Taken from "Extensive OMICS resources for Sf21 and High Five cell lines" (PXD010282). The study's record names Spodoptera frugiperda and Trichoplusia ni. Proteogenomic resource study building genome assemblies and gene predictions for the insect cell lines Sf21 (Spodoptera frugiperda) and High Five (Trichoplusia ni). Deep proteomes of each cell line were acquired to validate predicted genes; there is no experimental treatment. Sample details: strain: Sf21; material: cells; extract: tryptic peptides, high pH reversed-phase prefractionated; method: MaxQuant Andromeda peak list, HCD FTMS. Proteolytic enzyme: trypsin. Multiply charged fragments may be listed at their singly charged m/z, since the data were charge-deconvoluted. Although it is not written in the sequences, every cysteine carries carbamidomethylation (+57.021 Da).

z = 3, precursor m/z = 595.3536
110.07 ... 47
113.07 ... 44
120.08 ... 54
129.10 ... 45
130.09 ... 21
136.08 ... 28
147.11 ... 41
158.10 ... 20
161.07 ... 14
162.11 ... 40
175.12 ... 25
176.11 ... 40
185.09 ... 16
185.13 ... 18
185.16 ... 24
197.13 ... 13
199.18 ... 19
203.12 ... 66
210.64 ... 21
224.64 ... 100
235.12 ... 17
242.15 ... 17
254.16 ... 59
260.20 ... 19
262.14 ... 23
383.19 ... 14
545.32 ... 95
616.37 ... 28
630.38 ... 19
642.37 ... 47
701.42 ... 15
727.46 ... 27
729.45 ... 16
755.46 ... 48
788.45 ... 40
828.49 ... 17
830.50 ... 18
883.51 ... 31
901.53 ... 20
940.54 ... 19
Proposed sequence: RPPPPPLQLSALEQIK
Estimated probability: 0.99
Modifications: none; Precursor mass error: +1.9 ppm; Backbone bonds with an ion: 12 of 15; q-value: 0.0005; Neutral mass: 1783.039 Da; Residues the ladder does not order: R1-P2, L12-Q14
Annotation:
110.07 ... 47 [unassigned]
113.07 ... 44 [unassigned]
120.08 ... 54 [unassigned]
129.10 ... 45 [y1-18]
130.09 ... 21 [y1-17]
136.08 ... 28 [unassigned]
147.11 ... 41 [y1]
158.10 ... 20 [unassigned]
161.07 ... 14 [unassigned]
162.11 ... 40 [unassigned]
175.12 ... 25 [unassigned]
176.11 ... 40 [b3^2+]
185.09 ... 16 [unassigned]
185.13 ... 18 [internal-AL]
185.16 ... 24 [unassigned]
197.13 ... 13 [unassigned]
199.18 ... 19 [unassigned]
203.12 ... 66 [unassigned]
210.64 ... 21 [unassigned]
224.64 ... 100 [b4^2+]
235.12 ... 17 [unassigned]
242.15 ... 17 [internal-LQ]
254.16 ... 59 [b2]
260.20 ... 19 [y2]
262.14 ... 23 [unassigned]
383.19 ... 14 [unassigned]
545.32 ... 95 [b5]
616.37 ... 28 [unassigned]
630.38 ... 19 [y5]
642.37 ... 47 [b6]
701.42 ... 15 [y6]
727.46 ... 27 [a7]
729.45 ... 16 [unassigned]
755.46 ... 48 [b7]
788.45 ... 40 [y7]
828.49 ... 17 [unassigned]
830.50 ... 18 [unassigned]
883.51 ... 31 [b8]
901.53 ... 20 [y8]
940.54 ... 19 [unassigned]